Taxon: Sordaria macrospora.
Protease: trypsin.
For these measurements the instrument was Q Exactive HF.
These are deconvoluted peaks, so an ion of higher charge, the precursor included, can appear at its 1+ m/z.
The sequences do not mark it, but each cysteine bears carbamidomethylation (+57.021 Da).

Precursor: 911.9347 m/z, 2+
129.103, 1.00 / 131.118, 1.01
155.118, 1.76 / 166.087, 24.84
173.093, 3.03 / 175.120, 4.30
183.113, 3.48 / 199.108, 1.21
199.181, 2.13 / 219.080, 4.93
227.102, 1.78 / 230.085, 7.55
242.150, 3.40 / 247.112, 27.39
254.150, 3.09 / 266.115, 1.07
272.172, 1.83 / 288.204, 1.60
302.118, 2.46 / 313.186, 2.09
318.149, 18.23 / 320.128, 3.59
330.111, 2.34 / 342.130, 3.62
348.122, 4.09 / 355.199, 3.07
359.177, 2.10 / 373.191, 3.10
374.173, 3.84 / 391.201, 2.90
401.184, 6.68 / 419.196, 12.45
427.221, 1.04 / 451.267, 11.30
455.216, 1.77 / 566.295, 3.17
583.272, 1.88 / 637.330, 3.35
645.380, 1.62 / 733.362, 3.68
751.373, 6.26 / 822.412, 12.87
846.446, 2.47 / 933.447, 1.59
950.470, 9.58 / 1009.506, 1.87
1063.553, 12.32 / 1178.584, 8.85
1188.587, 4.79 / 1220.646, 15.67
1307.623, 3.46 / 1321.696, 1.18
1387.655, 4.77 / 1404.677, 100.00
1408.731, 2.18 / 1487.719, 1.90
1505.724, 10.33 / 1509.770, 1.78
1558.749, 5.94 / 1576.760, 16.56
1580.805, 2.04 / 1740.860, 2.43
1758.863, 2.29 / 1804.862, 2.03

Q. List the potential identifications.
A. VM[+15.9949]ATPEDLQANADYIR - 99%

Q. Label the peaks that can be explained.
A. 175.12 is y1 | 288.20 is y2 | 451.27 is y3 | 566.30 is y4 | 637.33 is y5 | 751.37 is y6 | 822.41 is y7 | 950.47 is y8 | 1063.55 is y9 | 1178.58 is y10 | 1307.62 is y11 | 1404.68 is y12 | 1505.72 is y13 | 1576.76 is y14 | 247.11 is b2 | 318.15 is b3 | 419.20 is b4 | 733.36 is y6-H2O | 933.45 is y8-NH3 | 1387.66 is y12-NH3 | 1487.72 is y13-H2O | 1558.75 is y14-H2O | 183.11 is b2-CH4SO | 254.15 is b3-CH4SO | 355.20 is b4-CH4SO | 401.18 is b4-H2O | 391.20 is a4 | 173.09 is int AT | 199.11 is int TP | 219.08 is int M[+15.9949]A | 227.10 is int PE | 242.15 is int LQ | 302.12 is int M[+15.9949]AT-H2O | 313.19 is int LQA | 320.13 is int M[+15.9949]AT | 342.13 is int PED | 455.22 is int PEDL | 583.27 is int PEDLQ